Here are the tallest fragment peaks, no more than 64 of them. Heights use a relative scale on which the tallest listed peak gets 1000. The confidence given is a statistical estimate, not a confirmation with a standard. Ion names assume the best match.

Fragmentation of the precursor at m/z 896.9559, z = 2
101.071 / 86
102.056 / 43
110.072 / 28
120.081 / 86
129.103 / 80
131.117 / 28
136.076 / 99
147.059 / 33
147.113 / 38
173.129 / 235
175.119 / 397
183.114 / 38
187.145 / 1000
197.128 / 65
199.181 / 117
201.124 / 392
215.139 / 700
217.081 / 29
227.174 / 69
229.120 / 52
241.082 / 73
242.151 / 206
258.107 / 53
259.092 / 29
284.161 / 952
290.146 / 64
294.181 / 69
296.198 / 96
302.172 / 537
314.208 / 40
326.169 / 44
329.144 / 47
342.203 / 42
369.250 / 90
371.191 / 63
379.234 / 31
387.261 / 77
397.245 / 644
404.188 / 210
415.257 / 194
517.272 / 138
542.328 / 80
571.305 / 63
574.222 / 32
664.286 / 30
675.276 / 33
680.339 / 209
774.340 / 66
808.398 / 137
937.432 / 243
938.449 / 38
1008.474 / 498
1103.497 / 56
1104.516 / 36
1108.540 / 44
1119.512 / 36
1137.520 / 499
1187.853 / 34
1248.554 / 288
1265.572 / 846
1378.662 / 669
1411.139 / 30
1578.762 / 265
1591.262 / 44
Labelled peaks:
175.119 → y1+
290.146 → y2+
404.188 → y3+
517.272 → y4+
680.339 → y5+
808.398 → y6+
937.432 → y7+
1008.474 → y8+
1137.520 → y9+
1265.572 → y10+
1378.662 → y11+
1578.762 → y13+
215.139 → b2+
302.172 → b3+
415.257 → b4+
1119.512 → y9-H2O+
1248.554 → y10-NH3+
197.128 → b2-H2O+
284.161 → b3-H2O+
397.245 → b4-H2O+
187.145 → a2+
387.261 → a4+
173.129 → internal IS-CO
183.114 → internal IS-H2O
199.181 → internal II-CO
201.124 → internal IS
227.174 → internal II
242.151 → internal IQ
258.107 → internal QE
296.198 → internal ISI-H2O
314.208 → internal ISI
329.144 → internal QEA
371.191 → internal IQE
101.071 → Imm-Q
102.056 → Imm-E
136.076 → Imm-Y
Match: TISIIQEAEQYINDR [99%]
PTMs: none; Error: -1.7 ppm; Bond coverage: 13 of 14; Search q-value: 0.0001; Source protein: Uncharacterized oxidoreductase YuxG (yuxG, P40747); Organism: Bacillus subtilis; Residues whose order the peaks leave open: T1-I2

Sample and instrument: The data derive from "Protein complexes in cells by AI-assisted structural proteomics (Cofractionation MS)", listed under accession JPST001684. The sample analysed here came from Bacillus subtilis subsp. subtilis str. 168. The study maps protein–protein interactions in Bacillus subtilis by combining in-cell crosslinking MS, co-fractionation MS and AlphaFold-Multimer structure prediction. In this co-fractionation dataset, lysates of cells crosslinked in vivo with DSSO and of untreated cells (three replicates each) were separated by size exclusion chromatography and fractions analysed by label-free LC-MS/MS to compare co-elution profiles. The sample: strain: 168. Proteins were subjected to digestion with trypsin. MS used: Q Exactive.